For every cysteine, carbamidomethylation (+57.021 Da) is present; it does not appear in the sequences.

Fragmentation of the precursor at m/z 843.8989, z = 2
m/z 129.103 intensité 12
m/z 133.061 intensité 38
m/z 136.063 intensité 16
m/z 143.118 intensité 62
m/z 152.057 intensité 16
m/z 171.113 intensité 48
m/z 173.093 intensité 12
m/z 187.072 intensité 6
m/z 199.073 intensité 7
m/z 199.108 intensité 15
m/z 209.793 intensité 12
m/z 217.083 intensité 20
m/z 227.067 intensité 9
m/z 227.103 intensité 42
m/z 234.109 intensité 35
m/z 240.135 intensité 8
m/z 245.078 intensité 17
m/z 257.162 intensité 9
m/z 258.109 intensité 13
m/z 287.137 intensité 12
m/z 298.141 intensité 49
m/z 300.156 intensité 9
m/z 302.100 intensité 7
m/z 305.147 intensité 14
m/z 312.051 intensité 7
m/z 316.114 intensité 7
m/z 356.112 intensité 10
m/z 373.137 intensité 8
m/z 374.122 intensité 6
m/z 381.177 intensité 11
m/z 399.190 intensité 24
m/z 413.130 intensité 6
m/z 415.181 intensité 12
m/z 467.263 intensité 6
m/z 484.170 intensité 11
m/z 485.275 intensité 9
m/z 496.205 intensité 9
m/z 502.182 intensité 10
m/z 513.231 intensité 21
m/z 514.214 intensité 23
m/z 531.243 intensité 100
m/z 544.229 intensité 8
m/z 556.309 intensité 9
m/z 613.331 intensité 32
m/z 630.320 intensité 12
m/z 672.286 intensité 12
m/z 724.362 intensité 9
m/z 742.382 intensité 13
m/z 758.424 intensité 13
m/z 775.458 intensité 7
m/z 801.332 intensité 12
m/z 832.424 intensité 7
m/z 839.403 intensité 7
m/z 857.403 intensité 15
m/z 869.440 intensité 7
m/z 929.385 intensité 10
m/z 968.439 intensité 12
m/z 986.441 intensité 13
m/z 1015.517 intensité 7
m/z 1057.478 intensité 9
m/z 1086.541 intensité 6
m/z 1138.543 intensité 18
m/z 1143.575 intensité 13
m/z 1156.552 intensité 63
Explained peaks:
133.061: y1+ +N
234.109: y2+ +T
305.147: y3+ +A
531.243: y5+ +PE
630.320: y6+ +V
1015.517: y9+ +EQK
1086.541: y10+ +A
1143.575: y11+ +G
171.113: b2+ +AV
300.156: b3+ +E
415.181: b4+ +D
544.229: b5+ +E
672.286: b7+ +GA
801.332: b8+ +E
929.385: b9+ +Q
1057.478: b10+ +K
1156.552: b11+ +V
217.083: y2-NH3+
287.137: y3-H2O+
513.231: y5-H2O+
514.214: y5-NH3+
869.440: y8-NH3+
1138.543: b11-H2O+
143.118: a2+
173.093: internal-AT
187.072: internal-EG
199.108: internal-PE-CO
227.067: internal-ED-H2O
227.103: internal-PE
245.078: internal-ED
257.162: internal-QK
258.109: internal-EQ
298.141: internal-PEA
302.100: internal-DEG
356.112: internal-EDE-H2O
373.137: internal-DEGA
374.122: internal-EDE
399.190: internal-PEAT
485.275: internal-EQKV
Peptide: AVEDEGAEQKVPEATN
How sure: very strong
Modifications: none | Monoisotopic mass: 1685.7744 Da | Bond coverage: 13 of 15 | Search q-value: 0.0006 | Source protein: Antithrombin-III (SERPINC1, A0A452RZB4) | Peptide ends: one end was not made by the enzyme | Order not shown by the fragments: A1-V2, P12-E13

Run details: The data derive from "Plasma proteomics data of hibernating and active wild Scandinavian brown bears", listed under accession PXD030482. Sample: Ursus arctos arctos. Sample conditions: material: blood plasma (EDTA); extract: 50K MWCO filter permeate. The proteins had been digested by trypsin. Tandem mass spectra were obtained on Q Exactive HF by means of HCD fragmentation.